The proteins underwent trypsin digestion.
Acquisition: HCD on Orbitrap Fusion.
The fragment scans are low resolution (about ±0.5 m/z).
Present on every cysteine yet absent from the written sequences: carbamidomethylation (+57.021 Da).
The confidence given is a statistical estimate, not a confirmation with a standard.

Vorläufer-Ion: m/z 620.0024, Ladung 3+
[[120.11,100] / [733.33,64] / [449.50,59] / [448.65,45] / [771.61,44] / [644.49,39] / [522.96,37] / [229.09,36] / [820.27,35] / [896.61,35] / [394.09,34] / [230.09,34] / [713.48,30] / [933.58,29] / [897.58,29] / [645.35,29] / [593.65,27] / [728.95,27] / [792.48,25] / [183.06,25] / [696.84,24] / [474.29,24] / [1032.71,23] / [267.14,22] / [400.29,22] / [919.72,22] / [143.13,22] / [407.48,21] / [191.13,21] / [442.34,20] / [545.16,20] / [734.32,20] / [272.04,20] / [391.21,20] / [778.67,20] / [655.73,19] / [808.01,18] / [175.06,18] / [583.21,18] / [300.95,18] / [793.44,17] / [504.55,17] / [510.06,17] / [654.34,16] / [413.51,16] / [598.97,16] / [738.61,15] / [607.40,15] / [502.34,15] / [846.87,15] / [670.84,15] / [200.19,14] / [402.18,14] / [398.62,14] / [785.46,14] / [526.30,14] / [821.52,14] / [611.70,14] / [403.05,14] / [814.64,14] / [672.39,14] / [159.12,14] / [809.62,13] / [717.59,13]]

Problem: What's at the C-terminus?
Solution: R, that is, arginine.

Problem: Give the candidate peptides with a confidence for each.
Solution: TQAIGEIIVTVNDISER (prob. 99%)

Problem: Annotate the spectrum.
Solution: y6 at 733.33; b7 at 713.48; y8 at 933.58; y9 at 1032.71; y6 isotope at 734.32; y3 at 391.21; y1 at 175.06; y4 at 504.55

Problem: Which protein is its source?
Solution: Methyl-accepting chemotaxis protein (KEC54_15885, A0A2N9AQD0), residues 409 to 425.

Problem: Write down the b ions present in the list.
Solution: b7.

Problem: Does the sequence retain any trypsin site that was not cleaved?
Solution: It has none.

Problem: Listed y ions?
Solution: y1, y3, y4, y6, y8 and y9.